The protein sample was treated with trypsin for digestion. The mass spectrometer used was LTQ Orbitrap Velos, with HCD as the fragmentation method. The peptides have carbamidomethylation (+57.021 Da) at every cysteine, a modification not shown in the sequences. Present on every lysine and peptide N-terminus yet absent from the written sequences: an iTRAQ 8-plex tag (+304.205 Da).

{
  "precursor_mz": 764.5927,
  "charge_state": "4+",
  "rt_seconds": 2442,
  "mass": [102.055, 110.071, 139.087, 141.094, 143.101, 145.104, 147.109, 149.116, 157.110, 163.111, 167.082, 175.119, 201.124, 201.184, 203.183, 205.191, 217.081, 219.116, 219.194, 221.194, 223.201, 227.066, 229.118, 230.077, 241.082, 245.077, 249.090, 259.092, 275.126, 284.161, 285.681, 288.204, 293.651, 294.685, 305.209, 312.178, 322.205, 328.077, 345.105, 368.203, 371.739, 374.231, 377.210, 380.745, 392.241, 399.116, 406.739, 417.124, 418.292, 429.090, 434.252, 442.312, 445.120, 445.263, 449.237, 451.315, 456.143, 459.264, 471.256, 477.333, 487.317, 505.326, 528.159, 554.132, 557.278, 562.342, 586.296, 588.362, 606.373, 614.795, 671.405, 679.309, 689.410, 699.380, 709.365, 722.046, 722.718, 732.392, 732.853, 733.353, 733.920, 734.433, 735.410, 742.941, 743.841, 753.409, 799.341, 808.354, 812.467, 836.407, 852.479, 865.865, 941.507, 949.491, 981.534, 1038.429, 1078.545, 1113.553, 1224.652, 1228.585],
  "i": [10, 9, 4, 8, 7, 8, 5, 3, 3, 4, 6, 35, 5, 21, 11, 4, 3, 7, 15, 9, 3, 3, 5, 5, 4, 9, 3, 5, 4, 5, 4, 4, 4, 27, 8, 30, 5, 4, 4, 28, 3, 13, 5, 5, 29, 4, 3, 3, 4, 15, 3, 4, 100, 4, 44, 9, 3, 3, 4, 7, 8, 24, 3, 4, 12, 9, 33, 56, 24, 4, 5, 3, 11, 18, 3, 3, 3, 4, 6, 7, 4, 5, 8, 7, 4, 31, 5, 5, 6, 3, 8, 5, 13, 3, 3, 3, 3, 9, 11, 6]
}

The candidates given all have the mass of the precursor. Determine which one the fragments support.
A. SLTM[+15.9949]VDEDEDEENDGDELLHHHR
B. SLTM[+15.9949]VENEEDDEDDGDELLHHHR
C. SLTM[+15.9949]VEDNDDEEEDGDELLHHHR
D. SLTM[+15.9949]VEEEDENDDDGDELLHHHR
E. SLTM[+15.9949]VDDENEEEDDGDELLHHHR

Answer: C

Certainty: 99%
Peak identities:
ion	m/z
E immonium	102.055
H immonium	110.071
y1-H2O	157.110
y1	175.119
internal VE-CO	201.124
internal ED-CO	217.081
internal ED-H2O	227.066
internal VE	229.118
internal DN	230.077
internal EE-H2O	241.082
internal ED	245.077
internal TM[+15.9949]	249.090
internal EE	259.092
internal HH	275.126
y4^2+	293.651
cleaved tag	305.209
y2	312.178
internal DND	345.105
b1	392.241
y6^2+	406.739
internal EDGD	417.124
y3	449.237
y7^2+	471.256
a2	477.333
b2-H2O	487.317
b2	505.326
y9^2+	557.278
y4	586.296
b3-H2O	588.362
b3	606.373
y10^2+	614.795
y11^2+	679.309
b4-CH4SO	689.410
y5	699.380
b4-H2O	735.410
y12^2+	743.841
b4	753.409
y13-H2O^2+	799.341
y13^2+	808.354
y6	812.467
b5	852.479
y14^2+	865.865
y7	941.507
b6	981.534
b7-H2O	1078.545
y9	1113.553
y10	1228.585